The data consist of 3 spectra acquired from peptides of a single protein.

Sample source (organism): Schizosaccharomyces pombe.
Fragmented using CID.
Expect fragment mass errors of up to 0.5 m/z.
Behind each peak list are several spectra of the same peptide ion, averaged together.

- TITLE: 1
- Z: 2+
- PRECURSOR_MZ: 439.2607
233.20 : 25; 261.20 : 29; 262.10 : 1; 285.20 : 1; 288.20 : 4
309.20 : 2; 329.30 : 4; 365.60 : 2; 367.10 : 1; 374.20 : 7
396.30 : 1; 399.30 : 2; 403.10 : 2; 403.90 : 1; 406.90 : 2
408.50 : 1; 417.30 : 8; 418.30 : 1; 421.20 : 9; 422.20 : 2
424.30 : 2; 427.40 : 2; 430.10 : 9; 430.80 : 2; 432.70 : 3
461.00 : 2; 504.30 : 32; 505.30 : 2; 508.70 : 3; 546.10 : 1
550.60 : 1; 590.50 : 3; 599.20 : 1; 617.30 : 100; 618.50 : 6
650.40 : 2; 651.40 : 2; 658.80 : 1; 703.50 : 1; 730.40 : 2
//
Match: FLISELR (0.99)
Fragment annotation:
- 233.20: a2
- 261.20: b2
- 288.20: y2
- 309.20: y5^2+
- 374.20: b3
- 399.30: y3-18
- 417.30: y3
- 418.30: y3 isotope
- 430.10: precursor-18^2+
- 504.30: y4
- 505.30: y4 isotope
- 617.30: y5

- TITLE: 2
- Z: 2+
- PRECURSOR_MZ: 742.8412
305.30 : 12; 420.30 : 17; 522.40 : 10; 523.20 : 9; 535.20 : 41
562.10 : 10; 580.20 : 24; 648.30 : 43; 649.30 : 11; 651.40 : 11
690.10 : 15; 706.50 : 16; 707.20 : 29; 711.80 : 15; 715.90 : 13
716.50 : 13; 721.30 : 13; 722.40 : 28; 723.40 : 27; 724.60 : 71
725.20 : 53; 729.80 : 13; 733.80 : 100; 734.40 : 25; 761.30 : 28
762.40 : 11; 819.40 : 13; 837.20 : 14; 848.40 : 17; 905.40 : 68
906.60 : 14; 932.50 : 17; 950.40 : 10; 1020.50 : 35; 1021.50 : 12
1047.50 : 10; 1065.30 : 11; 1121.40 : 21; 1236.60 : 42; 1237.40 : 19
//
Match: FTDTDGSLLDDGTK (0.99)
Fragment annotation:
- 305.30: y3
- 420.30: y4
- 535.20: y5
- 562.10: b5-18
- 580.20: b5
- 648.30: y6
- 649.30: y6 isotope
- 733.80: precursor-18^2+
- 761.30: y7
- 762.40: y7 isotope
- 819.40: b8-18
- 837.20: b8
- 848.40: y8
- 905.40: y9
- 906.60: y9 isotope
- 932.50: b9-18
- 950.40: b9
- 1020.50: y10
- 1021.50: y10 isotope
- 1047.50: b10-18
- 1065.30: b10
- 1121.40: y11
- 1236.60: y12

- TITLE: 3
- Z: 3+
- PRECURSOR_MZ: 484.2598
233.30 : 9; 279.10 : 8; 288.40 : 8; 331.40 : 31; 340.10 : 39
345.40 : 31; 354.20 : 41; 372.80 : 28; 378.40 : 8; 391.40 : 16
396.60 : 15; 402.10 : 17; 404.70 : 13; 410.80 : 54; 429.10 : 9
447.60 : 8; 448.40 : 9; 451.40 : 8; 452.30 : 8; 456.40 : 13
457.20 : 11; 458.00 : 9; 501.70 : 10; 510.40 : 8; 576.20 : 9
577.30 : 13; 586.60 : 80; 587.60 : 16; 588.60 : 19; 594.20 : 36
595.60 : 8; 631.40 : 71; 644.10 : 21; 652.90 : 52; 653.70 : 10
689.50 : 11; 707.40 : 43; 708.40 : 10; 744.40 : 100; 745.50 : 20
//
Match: EHAQQIIENLQK (0.99)
Fragment annotation:
- 345.40: b6-18^2+
- 354.20: b6^2+
- 372.80: y6^2+
- 410.80: b7^2+
- 576.20: b5-18
- 577.30: b5-17
- 594.20: b5
- 631.40: y5
- 652.90: b11^2+
- 707.40: b6
- 708.40: b6 isotope
- 744.40: y6
- 745.50: y6 isotope

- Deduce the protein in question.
  Paired amphipathic helix protein pst1 (pst1, Q09750).